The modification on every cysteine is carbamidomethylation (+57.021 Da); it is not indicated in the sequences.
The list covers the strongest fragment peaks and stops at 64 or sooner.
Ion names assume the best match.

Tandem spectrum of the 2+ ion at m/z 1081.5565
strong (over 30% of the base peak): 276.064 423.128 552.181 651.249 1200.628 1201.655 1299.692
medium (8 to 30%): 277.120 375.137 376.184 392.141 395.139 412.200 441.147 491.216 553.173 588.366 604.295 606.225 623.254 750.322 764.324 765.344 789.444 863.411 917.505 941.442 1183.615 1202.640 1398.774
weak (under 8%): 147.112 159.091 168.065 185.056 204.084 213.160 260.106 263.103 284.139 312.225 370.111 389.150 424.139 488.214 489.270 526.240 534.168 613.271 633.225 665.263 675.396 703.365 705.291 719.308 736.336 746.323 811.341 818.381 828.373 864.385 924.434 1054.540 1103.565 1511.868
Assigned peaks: y1 +K = 147.112, y5 = 588.366, y6 +S = 675.396, y7 +N = 789.444, y8 +Q = 917.505, y9 +W = 1103.565, y10 +P = 1200.628, y11 +V = 1299.692, y12 +V = 1398.774, y13 +L = 1511.868, b2 +CD = 276.064, b3 +F = 423.128, b4 +E = 552.181, b5 +V = 651.249, b6 +L = 764.324, b7 +V = 863.411, y10-NH3 = 1183.615, b4-H2O = 534.168, b5-H2O = 633.225, b6-H2O = 746.323, a3 = 395.139, a6 = 736.336, int. VL = 213.160, int. DF = 263.103, int. PW = 284.139, int. VLV = 312.225, int. FEV = 376.184, int. DFE = 392.141, int. FEVL = 489.270, int. DFEV = 491.216, int. PWQN = 526.240, int. PWQNS = 613.271, Imm-W = 159.091
Ranking:
* CDFEVLVVPWQNSSQLLK (almost certain)
Mods: only the fixed ones; Calculated mass: 2161.0878 Da; Precursor error: +4.9 ppm; Protein: Cystatin-M (CST6, Q15828); Protein's organism: Homo sapiens; Order taken from the database: C1-D2, S14-L17

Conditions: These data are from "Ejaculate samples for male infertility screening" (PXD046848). Derived from Homo sapiens. Sample details: material: seminal plasma; clinical group: healthy normozoospermic fertile. Digestion enzyme: trypsin. The measurements were made on Q Exactive HF.